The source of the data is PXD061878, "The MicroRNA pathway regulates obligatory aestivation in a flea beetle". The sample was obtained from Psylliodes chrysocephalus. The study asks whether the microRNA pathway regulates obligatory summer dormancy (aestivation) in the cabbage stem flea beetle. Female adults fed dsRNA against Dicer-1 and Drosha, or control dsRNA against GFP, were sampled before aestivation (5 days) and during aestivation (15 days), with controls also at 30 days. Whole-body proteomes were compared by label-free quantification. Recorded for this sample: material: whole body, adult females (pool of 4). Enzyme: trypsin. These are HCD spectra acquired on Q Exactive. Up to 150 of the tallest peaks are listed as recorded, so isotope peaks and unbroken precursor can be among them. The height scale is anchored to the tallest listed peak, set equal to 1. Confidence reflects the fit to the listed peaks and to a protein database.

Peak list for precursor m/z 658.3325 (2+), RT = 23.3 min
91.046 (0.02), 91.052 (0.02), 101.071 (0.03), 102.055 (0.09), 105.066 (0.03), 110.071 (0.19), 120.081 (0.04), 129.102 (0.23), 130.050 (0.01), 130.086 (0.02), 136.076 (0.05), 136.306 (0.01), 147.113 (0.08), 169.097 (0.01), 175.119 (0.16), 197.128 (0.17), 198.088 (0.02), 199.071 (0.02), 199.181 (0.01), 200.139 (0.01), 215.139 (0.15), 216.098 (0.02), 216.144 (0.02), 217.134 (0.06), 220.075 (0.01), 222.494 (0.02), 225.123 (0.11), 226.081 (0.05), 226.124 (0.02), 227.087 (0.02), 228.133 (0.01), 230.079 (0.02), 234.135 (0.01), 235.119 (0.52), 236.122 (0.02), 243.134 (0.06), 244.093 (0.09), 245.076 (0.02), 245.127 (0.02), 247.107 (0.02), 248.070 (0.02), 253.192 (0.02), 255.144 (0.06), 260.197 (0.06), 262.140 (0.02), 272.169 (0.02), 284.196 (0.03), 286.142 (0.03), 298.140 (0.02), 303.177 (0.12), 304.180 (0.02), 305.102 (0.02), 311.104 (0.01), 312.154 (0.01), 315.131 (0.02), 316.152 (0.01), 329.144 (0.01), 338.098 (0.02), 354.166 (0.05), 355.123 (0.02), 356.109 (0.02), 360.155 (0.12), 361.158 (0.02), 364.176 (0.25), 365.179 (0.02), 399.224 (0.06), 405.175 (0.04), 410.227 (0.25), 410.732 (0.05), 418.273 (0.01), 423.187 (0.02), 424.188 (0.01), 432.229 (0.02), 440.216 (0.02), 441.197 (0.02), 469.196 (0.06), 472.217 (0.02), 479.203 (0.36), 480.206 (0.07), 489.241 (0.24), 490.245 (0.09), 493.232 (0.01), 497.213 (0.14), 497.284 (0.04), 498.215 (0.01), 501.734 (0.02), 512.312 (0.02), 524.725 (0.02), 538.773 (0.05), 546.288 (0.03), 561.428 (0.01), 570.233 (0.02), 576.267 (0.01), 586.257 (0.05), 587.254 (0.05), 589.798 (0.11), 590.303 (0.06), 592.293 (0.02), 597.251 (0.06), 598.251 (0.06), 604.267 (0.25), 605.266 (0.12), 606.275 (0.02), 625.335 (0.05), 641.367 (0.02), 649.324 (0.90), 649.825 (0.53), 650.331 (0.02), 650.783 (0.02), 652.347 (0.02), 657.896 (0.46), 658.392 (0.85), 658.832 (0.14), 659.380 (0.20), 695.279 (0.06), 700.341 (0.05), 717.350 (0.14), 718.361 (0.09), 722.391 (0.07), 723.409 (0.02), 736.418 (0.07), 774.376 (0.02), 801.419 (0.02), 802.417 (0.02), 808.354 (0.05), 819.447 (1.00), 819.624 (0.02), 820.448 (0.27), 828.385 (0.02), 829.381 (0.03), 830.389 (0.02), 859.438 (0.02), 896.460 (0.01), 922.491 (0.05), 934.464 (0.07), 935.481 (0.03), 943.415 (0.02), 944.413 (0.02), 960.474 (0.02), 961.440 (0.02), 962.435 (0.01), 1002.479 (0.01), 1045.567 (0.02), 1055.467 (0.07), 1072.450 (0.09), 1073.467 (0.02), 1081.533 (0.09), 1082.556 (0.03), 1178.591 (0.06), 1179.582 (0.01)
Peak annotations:
y1	175.119
y2	272.169
y5	497.284
y7	625.335
y8	722.391
y9	819.447
y9^2	410.227
y10	934.464
y11	1081.533
y12	1178.591
y12^2	589.798
b2	235.119
b4	497.213
y2-NH3	255.144
y9-NH3	802.417
b3-H2O	364.176
b4-H2O	479.203
p-H2O^2	649.324
int(AP)	169.097
int(PF-CO)	217.134
int(PF)	245.127
int(PFD)	360.155
immonium H	110.071
immonium F	120.081
b2 iso1	236.122
int(PFD) iso1	361.158
b3-H2O iso1	365.179
y9^2 iso1	410.732
b4-H2O iso1	480.206
b4 iso1	498.215
y12^2 iso1	590.303
p-H2O^2 iso1	649.825
p-H2O^2 iso2	650.331
y9 iso1	820.448
Peptide: HPFDPPGAPGAPR [99%]
Mods: none
Chemical formula: C60H86N18O16
Precursor mass error: +2.7 ppm
Explained intensity: 48%
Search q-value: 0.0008
Taxon: Psylliodes chrysocephalus
Order not fixed by the main ion series: G7-A8, P9-A11